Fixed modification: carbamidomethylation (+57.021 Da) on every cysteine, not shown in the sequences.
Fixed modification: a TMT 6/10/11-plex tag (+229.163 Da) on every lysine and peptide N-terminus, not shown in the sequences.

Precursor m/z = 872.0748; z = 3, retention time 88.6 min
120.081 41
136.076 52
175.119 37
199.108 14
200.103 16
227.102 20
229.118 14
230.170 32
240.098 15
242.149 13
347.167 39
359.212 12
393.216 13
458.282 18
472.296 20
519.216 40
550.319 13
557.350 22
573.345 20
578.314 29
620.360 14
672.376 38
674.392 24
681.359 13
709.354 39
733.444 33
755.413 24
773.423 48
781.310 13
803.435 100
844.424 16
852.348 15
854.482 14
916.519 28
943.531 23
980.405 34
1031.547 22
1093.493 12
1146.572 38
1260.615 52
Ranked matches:
  DLVDTVAQGDYDIGAAFDGDGDR (near certain, 99%)
Modifications: only the fixed ones | Calculated monoisotopic mass: 2613.2034 Da | Share of listed intensity explained: 51% | Protein: Phosphoglucomutase 1 (Pgm1, Q9VUY9) | Position in protein: 271-293 | Taxon: Drosophila melanogaster | Observed mass: 2613.203 Da | Order not fixed by the main ion series: D1-L2, V6-A7, Q8-D12, G14-A15, F17-D18, G19-D20, G21-D22
Matched peaks: 120.08: immonium F | 136.08: immonium Y | 175.12: y_1 | 200.10: internal AQ | 229.12: internal DI | 230.17: tag ion | 242.15: internal IGA | 347.17: y_3 | 458.28: b_2 | 519.22: y_5 | 557.35: b_3 | 672.38: b_4 | 755.41: b_5-H2O | 773.42: b_5 | 781.31: y_7 | 852.35: y_8 | 854.48: b_6-H2O | 943.53: b_7 | 980.41: y_10 | 1093.49: y_11

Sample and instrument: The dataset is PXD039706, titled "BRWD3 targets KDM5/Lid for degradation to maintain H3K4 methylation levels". Sampled organism(s): Drosophila melanogaster. Conditions of this sample: material: embryos; time: 18-24 h after egg laying; extract: anti-HA immunoprecipitation; mixed conditions: BRWD3-HA IP and Oregon-R control IP, 3 replicates each. Proteins were cut into peptides with trypsin. The instrument was Orbitrap Fusion, and the fragmentation method was HCD.